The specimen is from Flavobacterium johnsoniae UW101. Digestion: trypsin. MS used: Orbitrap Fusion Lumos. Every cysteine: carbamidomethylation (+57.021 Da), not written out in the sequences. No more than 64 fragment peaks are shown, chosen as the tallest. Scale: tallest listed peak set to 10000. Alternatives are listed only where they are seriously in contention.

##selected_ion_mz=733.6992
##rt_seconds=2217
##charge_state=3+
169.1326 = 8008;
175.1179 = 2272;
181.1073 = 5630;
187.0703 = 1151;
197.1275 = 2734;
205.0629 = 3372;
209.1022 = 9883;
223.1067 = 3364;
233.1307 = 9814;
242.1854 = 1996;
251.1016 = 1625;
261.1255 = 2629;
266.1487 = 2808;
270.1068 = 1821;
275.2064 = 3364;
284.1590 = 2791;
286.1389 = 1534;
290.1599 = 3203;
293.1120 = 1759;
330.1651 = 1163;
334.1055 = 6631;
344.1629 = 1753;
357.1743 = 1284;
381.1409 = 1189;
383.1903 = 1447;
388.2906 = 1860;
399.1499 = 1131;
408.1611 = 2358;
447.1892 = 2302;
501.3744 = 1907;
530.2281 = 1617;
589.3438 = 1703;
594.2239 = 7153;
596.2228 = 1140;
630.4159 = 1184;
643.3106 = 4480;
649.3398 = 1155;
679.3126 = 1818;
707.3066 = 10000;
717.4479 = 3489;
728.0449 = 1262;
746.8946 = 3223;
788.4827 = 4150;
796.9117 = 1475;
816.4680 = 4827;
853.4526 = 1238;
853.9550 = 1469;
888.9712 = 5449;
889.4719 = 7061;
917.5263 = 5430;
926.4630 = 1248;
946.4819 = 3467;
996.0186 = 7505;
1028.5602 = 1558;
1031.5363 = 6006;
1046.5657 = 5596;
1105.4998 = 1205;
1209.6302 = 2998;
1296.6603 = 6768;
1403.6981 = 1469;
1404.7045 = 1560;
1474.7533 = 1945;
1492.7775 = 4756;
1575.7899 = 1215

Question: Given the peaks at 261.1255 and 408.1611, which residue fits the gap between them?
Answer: The two peaks differ by 147.0356; this matches methionine (M) with oxidation, residue mass 147.0354.

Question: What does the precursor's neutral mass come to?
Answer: Using (m/z − 1.00728) × 3, the mass is 2198.076 Da.

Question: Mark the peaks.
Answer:
m/z 275.2064: y(2) +KK
m/z 388.2906: y(3) +L
m/z 501.3744: y(4) +L
m/z 630.4159: y(5) +E
m/z 717.4479: y(6) +S
m/z 788.4827: y(7) +A
m/z 917.5263: y(8) +E
m/z 1046.5657: y(9) +E
m/z 1209.6302: y(10) +Y
m/z 1296.6603: y(11) +S
m/z 1492.7775: y(13) +PV
m/z 746.8946: y(13)++
m/z 261.1255: b(2) +M(+15.99)I
m/z 408.1611: b(3) +M(+15.99)
m/z 594.2239: b(5) +GE
m/z 707.3066: b(6) +I
m/z 1028.5602: y(9)-H2O
m/z 197.1275: b(2)-CH4SO
m/z 344.1629: b(3)-CH4SO
m/z 530.2281: b(5)-CH4SO
m/z 643.3106: b(6)-CH4SO
m/z 926.4630: b(9)-CH4SO
m/z 233.1307: a(2)
m/z 679.3126: a(6)
m/z 266.1487: int PVS-H2O
m/z 284.1590: int PVS
m/z 330.1651: int SEL
m/z 334.1055: int M(+15.99)GE
m/z 447.1892: int IM(+15.99)GE

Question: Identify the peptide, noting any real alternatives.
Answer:
#1 M(+15.99)IM(+15.99)GEIPVSYEEASELLKK - very high, 99%

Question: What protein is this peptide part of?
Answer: N-acetylmuramic acid 6-phosphate etherase (murQ, A5FGZ5), residues 239 to 257.